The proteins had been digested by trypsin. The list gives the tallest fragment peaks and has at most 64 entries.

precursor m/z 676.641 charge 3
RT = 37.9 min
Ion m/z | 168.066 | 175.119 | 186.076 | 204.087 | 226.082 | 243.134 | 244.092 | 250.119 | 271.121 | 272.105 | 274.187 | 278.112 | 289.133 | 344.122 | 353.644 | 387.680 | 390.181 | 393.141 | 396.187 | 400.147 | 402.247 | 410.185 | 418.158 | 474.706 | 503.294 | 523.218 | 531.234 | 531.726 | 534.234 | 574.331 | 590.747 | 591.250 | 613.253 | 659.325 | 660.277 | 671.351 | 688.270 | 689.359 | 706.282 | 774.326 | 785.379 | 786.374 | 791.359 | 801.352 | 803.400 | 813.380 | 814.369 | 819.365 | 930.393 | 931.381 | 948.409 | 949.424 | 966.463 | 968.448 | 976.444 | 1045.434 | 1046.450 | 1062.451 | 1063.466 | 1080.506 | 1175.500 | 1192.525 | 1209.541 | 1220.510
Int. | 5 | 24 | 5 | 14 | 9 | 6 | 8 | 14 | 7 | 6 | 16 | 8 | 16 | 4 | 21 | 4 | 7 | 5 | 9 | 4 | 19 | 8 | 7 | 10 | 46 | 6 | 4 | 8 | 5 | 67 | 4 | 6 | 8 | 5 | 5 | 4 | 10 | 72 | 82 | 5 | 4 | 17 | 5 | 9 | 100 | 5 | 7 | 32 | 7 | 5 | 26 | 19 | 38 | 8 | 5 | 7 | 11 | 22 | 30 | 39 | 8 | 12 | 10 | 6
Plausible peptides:
1. C[Carbamidomethyl]KTGSGDIENYNDATQVR, 0.99
Modified residues: carbamidomethylation on C1 | Formula: C81H130N26O33S | Calculated mass: 2026.9014 Da | Share of listed intensity explained: 81% | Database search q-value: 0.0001 | Precursor neutral mass: 2026.901 Da | Order not shown by the fragments: C1-K2
Annotation: y1 = 175.119 | y2 = 274.187 | y3 = 402.247 | y4 = 503.294 | y5 = 574.331 | y6 = 689.359 | y7 = 803.400 | y8 = 966.463 | y9 = 1080.506 | y10 = 1209.541 | y14^2+ = 791.359 | b2 = 289.133 | b3 = 390.181 | b5 = 534.234 | b6 = 591.250 | b7 = 706.282 | b7^2+ = 353.644 | b8 = 819.365 | b8^2+ = 410.185 | b9 = 948.409 | b9^2+ = 474.706 | b10 = 1062.451 | b10^2+ = 531.726 | y6-18 = 671.351 | y7-17 = 786.374 | y10-17 = 1192.525 | b2-18 = 271.121 | b2-17 = 272.105 | b7-18 = 688.270 | b8-18 = 801.352 | b9-18 = 930.393 | b9-17 = 931.381 | b10-17 = 1045.434 | b10-17^2+ = 523.218 | internal EN-18 = 226.082 | internal IE = 243.134 | internal EN = 244.092 | internal NY-28 = 250.119 | internal NY = 278.112 | internal YND = 393.141